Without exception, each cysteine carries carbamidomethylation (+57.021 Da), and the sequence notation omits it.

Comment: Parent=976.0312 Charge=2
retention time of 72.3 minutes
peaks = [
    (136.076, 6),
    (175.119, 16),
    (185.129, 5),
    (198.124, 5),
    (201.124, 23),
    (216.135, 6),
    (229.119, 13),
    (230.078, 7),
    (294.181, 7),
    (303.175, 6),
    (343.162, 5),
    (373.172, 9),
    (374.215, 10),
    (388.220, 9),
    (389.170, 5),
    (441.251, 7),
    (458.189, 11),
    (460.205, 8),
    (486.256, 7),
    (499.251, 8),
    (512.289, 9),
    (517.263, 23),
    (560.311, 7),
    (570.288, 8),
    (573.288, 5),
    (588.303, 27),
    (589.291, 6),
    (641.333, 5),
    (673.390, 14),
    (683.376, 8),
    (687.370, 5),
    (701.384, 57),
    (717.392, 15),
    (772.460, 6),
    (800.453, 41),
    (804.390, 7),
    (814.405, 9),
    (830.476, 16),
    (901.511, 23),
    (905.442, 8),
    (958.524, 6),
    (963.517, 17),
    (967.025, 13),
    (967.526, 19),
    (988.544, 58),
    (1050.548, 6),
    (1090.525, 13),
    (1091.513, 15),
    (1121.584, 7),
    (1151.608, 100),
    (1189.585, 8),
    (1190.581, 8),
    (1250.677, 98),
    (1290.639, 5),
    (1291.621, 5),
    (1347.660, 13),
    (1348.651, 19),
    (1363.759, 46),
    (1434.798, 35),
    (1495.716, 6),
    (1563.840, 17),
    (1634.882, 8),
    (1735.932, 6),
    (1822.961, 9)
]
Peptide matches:
1. KSTAEAIVYSALETLAQR [99%]
Mods: none; Calculated mass: 1950.0422 Da; Error: +2.9 ppm; Explained intensity: 72%; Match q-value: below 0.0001; Taxon: Photorhabdus laumondii; Measured neutral mass: 1950.048 Da; Stretches of unproven order: E13-L15
Labelled peaks:
* 136.076 = immonium Y
* 175.119 = y1
* 185.129 = int. AI
* 198.124 = b2-H2O
* 216.135 = b2
* 303.175 = y2
* 373.172 = int. TAEA
* 374.215 = y3
* 388.220 = b4
* 389.170 = int. STAE
* 499.251 = b5-H2O
* 517.263 = b5
* 560.311 = a6
* 570.288 = b6-H2O
* 588.303 = b6
* 673.390 = a7
* 683.376 = b7-H2O
* 701.384 = b7
* 717.392 = y6
* 772.460 = a8
* 800.453 = b8
* 830.476 = y7
* 901.511 = y8
* 963.517 = b9
* 967.025 = p-H2O^2+
* 967.526 = p-NH3^2+
* 988.544 = y9
* 1050.548 = b10
* 1121.584 = b11
* 1151.608 = y10
* 1250.677 = y11
* 1434.798 = y13
* 1563.840 = y14
* 1634.882 = y15
* 1735.932 = y16
* 1822.961 = y17

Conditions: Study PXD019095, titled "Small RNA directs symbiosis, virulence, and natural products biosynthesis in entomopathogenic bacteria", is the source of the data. The sample was sourced from Photorhabdus laumondii. Proteins were digested with trypsin. Mass spectrometer: Q Exactive.